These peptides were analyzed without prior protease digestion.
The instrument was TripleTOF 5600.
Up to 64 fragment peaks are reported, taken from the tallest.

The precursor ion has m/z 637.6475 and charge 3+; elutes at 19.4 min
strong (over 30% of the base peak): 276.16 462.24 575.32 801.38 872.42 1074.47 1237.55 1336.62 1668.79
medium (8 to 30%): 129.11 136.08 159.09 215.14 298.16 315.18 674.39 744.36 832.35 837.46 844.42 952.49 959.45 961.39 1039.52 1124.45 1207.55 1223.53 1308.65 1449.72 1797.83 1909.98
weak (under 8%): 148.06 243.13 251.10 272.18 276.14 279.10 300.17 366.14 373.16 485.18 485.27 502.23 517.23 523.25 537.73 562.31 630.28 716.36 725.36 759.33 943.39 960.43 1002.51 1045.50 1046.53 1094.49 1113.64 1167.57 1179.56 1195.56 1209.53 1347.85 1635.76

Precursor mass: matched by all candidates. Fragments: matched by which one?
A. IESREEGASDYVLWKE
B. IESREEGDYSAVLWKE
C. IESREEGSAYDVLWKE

IESREEGASDYVLWKE, choice A.

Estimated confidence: very strong
Labelled peaks: imm(Y) 136.08; y1 148.06; imm(W) 159.09; a2 215.14; b2 243.13; internal DY-CO 251.10; internal LW-CO 272.18; y2 276.16; internal DY 279.10; internal LW 300.17; internal WK 315.18; internal SDY 366.14; y3 462.24; internal ESRE 502.23; b10++ 537.73; internal YVLW 562.31; y4 575.32; y5 674.39; b13-H2O++ 716.36; b13++ 725.36; b6 744.36; b7 801.38; y6 837.46; a8 844.42; b8 872.42; y7 952.49; b9 959.45; y8 1039.52; b10 1074.47; y10 1167.57; a11 1209.53; b11 1237.55; b12 1336.62; b13 1449.72; b14 1635.76; y14 1668.79; y15 1797.83